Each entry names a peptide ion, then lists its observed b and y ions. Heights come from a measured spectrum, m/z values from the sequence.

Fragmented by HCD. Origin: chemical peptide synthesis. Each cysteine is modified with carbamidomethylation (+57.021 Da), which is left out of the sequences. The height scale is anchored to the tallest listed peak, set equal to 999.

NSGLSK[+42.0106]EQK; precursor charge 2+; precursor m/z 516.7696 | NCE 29
mz[918.489]=150 y8
mz[831.457]=869 y7
mz[774.436]=260 y6
mz[758.368]=10 b7
mz[661.352]=999 y5
mz[574.320]=200 y4
mz[459.748]=90 y8^2
mz[416.232]=30 y7^2
mz[404.214]=90 y3
mz[387.721]=90 y6^2
mz[372.188]=60 b4
mz[331.179]=30 y5^2
mz[275.171]=90 y2
mz[259.104]=280 b3
mz[202.082]=539 b2
mz[147.113]=160 y1

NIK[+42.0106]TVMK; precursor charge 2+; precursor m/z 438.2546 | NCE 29
mz[761.459]=80 y6
mz[648.375]=999 y5
mz[499.287]=10 b4
mz[478.269]=230 y4
mz[398.240]=50 b3
mz[381.233]=80 y6^2
mz[377.222]=130 y3
mz[324.691]=20 y5^2
mz[278.153]=160 y2
mz[228.134]=90 b2
mz[147.113]=130 y1

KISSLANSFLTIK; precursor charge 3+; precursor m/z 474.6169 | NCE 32
mz[948.515]=20 b9
mz[893.509]=60 y8
mz[822.472]=340 y7
mz[801.446]=60 b8
mz[714.414]=130 b7
mz[708.429]=440 y6
mz[621.397]=430 y5
mz[600.372]=340 b6
mz[529.334]=829 b5
mz[474.329]=999 y4
mz[416.250]=390 b4
mz[401.227]=50 b8^2
mz[361.245]=609 y3
mz[354.718]=20 y6^2
mz[329.218]=60 b3
mz[311.202]=50 y5^2
mz[300.689]=20 b6^2
mz[260.197]=370 y2
mz[242.186]=110 b2
mz[147.113]=450 y1

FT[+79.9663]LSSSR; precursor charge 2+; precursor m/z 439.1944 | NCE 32
mz[549.299]=569 y5
mz[436.215]=999 y4
mz[349.183]=170 y3
mz[329.090]=40 b2
mz[262.151]=40 y2
mz[175.119]=130 y1

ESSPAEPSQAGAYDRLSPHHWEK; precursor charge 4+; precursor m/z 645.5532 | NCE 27
mz[1090.019]=20 y19^2
mz[1054.501]=30 y18^2
mz[989.980]=220 y17^2
mz[941.453]=80 y16^2
mz[920.437]=10 y7
mz[897.937]=80 y15^2
mz[833.908]=200 y14^2
mz[833.405]=30 y6
mz[798.389]=250 y13^2
mz[788.377]=90 y21^3
mz[769.879]=50 y12^2
mz[759.366]=370 y20^3
mz[734.360]=40 y11^2
mz[703.336]=50 y18^3
mz[660.322]=999 y17^3
mz[627.971]=20 y16^3
mz[601.246]=50 b6
mz[599.294]=40 y4
mz[598.961]=20 y15^3
mz[595.315]=30 y9^2
mz[556.274]=40 y14^3
mz[532.595]=30 y13^3
mz[472.204]=20 b5
mz[462.235]=30 y3
mz[417.206]=10 y6^2
mz[304.114]=30 b3
mz[300.150]=20 y4^2
mz[276.155]=10 y2
mz[217.082]=40 b2
mz[147.113]=20 y1

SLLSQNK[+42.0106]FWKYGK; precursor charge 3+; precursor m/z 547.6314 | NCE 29
mz[1112.589]=80 y8
mz[998.546]=30 y7
mz[828.440]=80 y6
mz[777.427]=20 y12^2
mz[720.885]=999 y11^2
mz[681.372]=60 y5
mz[664.343]=669 y10^2
mz[620.827]=90 y9^2
mz[556.798]=60 y8^2
mz[495.293]=60 y4
mz[367.198]=100 y3
mz[314.207]=30 b3
mz[204.134]=80 y2
mz[201.123]=270 b2
mz[147.113]=20 y1

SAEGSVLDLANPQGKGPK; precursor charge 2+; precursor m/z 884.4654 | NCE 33
mz[1423.790]=130 y14
mz[1336.758]=160 y13
mz[1237.690]=649 y12
mz[1124.606]=649 y11
mz[1009.579]=360 y10
mz[896.495]=559 y9
mz[825.458]=430 y8
mz[759.352]=80 b8
mz[711.415]=999 y7
mz[531.241]=90 b6
mz[486.303]=260 y5
mz[432.173]=120 b5
mz[429.282]=100 y4
mz[345.140]=80 b4
mz[301.187]=290 y3
mz[244.166]=160 y2
mz[159.076]=230 b2
mz[147.113]=180 y1

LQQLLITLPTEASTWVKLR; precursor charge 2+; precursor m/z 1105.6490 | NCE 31
mz[1841.089]=20 y16
mz[1728.005]=90 y15
mz[1614.921]=230 y14
mz[1501.837]=420 y13
mz[1400.790]=180 y12
mz[1287.706]=999 y11
mz[1190.653]=20 y10
mz[1089.605]=10 y9
mz[960.562]=40 y8
mz[923.592]=30 b8
mz[889.525]=20 y7
mz[810.508]=80 b7
mz[807.964]=10 y14^2
mz[709.461]=70 b6
mz[644.356]=20 y11^2
mz[596.377]=200 b5
mz[515.366]=20 y4
mz[483.293]=210 b4
mz[416.298]=30 y3
mz[370.208]=220 b3
mz[288.203]=10 y2
mz[242.150]=150 b2
mz[175.119]=30 y1

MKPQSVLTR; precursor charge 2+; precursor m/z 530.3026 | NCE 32
mz[928.557]=10 y8
mz[800.462]=999 y7
mz[703.410]=120 y6
mz[575.351]=210 y5
mz[488.319]=20 y4
mz[464.782]=70 y8^2
mz[400.735]=460 y7^2
mz[392.723]=20 b7^2
mz[389.251]=30 y3
mz[276.167]=10 y2
mz[260.143]=70 b2
mz[175.119]=40 y1

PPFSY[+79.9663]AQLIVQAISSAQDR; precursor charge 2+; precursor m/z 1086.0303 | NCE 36
mz[1499.818]=260 y14
mz[1428.781]=130 y13
mz[1300.722]=420 y12
mz[1196.575]=90 b10
mz[1187.638]=539 y11
mz[1097.507]=130 b9
mz[1074.554]=999 y10
mz[984.423]=410 b8
mz[975.485]=559 y9
mz[871.339]=270 b7
mz[847.427]=350 y8
mz[776.390]=370 y7
mz[743.280]=110 b6
mz[672.243]=300 b5
mz[663.306]=370 y6
mz[576.274]=120 y5
mz[429.213]=240 b4
mz[342.181]=150 b3
mz[175.119]=679 y1